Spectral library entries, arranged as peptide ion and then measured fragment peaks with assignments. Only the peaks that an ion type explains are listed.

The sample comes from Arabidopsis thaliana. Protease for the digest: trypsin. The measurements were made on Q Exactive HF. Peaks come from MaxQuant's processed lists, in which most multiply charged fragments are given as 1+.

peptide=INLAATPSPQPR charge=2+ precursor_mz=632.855
```
175.119 <6> y1
200.140 <12> a2
211.107 <7> b2-NH3
228.134 <89> b2
256.164 <4> internal-LAA
272.170 <5> y2
299.171 <16> internal-NLA
341.219 <33> b3
370.208 <13> internal-NLAA
395.227 <4> b4-NH3
412.258 <9> b4
466.263 <2> b5-NH3
483.289 <2> b5
497.279 <5> y4
566.326 <4> b6-H2O
567.309 <2> b6-NH3
584.322 <2> y5
623.852 <2> precursor-H2O^2+
664.342 <1> y6-NH3
681.368 <100> y6
782.416 <48> y7
835.441 <3> y8-H2O
853.452 <67> y8
906.472 <2> y9-H2O
924.490 <50> y9
1037.576 <25> y10
1151.606 <2> y11
```
Certainty: very strong

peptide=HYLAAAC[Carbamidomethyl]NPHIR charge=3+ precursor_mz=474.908
```
110.072 <56> Imm-H
115.087 <2> internal-AA-CO
133.043 <24> Imm-C(cam)
136.076 <18> Imm-Y
143.082 <3> internal-AA
157.133 <8> internal-LA-CO
158.092 <4> y1-NH3
175.120 <19> y1
185.129 <10> internal-LA
213.135 <6> y3^2+
235.118 <5> internal-PH
249.160 <11> internal-YL-CO
256.165 <7> internal-LAA
273.135 <30> a2
275.080 <6> internal-C[Carbamidomethyl]N
277.154 <8> internal-YL
288.203 <19> y2
301.129 <39> b2
318.683 <2> y5^2+
348.193 <6> internal-YLA
396.203 <12> b3-H2O
398.697 <8> y6^2+
414.212 <9> b3
425.263 <13> y3
434.215 <4> y7^2+
485.251 <18> b4
522.315 <100> y4
553.285 <2> y10-NH3^2+
556.288 <38> b5
559.749 <2> b10-NH3^2+
599.328 <4> a6
627.325 <33> b6
636.358 <24> y5
779.360 <2> y6-NH3
787.351 <6> b7
796.388 <20> y6
867.427 <12> y7
901.391 <3> b8
938.464 <21> y8
1009.502 <14> y9
1122.587 <8> y10
```
Certainty: very strong

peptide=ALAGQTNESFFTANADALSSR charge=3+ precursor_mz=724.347
```
157.134 <43> a2
158.093 <7> y1-NH3
173.092 <8> internal-TA
173.129 <8> internal-LS-CO
175.119 <12> y1
185.129 <40> b2
186.087 <17> internal-GQ
201.124 <8> internal-LS
207.113 <4> internal-SF-CO
216.099 <18> internal-TN
221.129 <6> internal-FT-CO
231.114 <15> internal-FT-H2O
235.108 <3> internal-SF
242.150 <3> internal-LAG
244.092 <3> internal-NE
249.125 <6> internal-FT
256.165 <12> b3
257.125 <11> internal-AGQ
262.150 <6> y2
287.134 <7> internal-GQT
349.183 <29> y3
441.245 <8> b5
462.268 <24> y4
533.305 <57> y5
648.331 <84> y6
719.371 <55> y7
785.371 <10> b8
816.386 <12> y8-NH3
833.411 <100> y8
854.393 <25> b9-H2O
872.411 <19> b9
887.426 <14> y9-NH3
904.447 <67> y9
988.467 <20> y10-NH3
1001.462 <27> b10-H2O
1005.499 <59> y10
1019.476 <26> b10
1134.558 <9> y11-H2O
1135.538 <7> y11-NH3
1152.563 <23> y11
1166.542 <3> b11
1249.577 <6> b12-H2O
```
Certainty: very strong

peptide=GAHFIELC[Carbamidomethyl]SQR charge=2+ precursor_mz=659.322
```
101.071 <2> a2
110.072 <48> Imm-H
175.119 <9> y1
209.103 <3> internal-AH
238.129 <6> a3
248.114 <33> b3-H2O
257.139 <11> internal-HF-CO
266.124 <98> b3
285.134 <19> internal-HF
303.178 <2> y2
373.182 <2> y3-NH3
385.198 <18> a4
390.208 <7> y3
398.216 <3> internal-HFI
413.192 <42> b4
498.279 <4> a5
526.276 <13> b5
533.218 <2> y4-NH3
550.239 <14> y4
627.325 <2> a6
655.321 <8> b6
663.323 <26> y5
768.406 <3> b7
774.360 <2> y6-H2O
775.346 <1> y6-NH3
792.366 <54> y6
905.450 <91> y7
1035.496 <2> y8-NH3
1052.518 <100> y8
1171.568 <4> y9-H2O
1189.576 <75> y9
1260.610 <4> y10
```
Certainty: very strong